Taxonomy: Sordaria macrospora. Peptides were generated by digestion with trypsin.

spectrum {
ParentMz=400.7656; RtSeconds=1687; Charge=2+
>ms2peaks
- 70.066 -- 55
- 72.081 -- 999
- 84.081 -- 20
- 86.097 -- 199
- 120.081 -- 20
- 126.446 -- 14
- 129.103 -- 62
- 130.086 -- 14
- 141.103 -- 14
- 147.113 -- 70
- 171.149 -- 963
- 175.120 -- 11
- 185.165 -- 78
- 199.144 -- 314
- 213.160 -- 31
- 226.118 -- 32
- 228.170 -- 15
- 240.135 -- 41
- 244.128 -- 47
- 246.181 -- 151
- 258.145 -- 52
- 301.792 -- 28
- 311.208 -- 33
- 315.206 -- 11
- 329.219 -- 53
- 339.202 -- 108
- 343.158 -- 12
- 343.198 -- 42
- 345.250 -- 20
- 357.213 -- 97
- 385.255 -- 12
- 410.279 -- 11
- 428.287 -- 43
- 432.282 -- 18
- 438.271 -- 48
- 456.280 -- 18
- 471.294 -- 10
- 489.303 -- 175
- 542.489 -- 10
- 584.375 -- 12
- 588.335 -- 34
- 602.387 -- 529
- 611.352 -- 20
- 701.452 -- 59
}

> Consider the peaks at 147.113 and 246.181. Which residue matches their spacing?
Gap 99.068: valine (V), residue mass 99.068.

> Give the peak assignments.
147.11 (y1), 246.18 (y2), 345.25 (y3), 432.28 (y4), 489.30 (y5), 602.39 (y6), 701.45 (y7), 199.14 (b2), 456.28 (b5), 129.10 (y1-18), 130.09 (y1-17), 228.17 (y2-18), 471.29 (y5-18), 584.38 (y6-18), 438.27 (b5-18), 171.15 (a2), 428.29 (a5), 185.17 (internal VL-28), 213.16 (internal VL), 226.12 (internal GSV-18), 240.14 (internal LGS-18), 244.13 (internal GSV), 258.15 (internal LGS), 343.20 (internal GSVV), 357.21 (internal VLGS), 72.08 (imm. V), 84.08 (imm. K-17), 86.10 (imm. L/I)

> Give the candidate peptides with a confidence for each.
* VVLGSVVK (firm)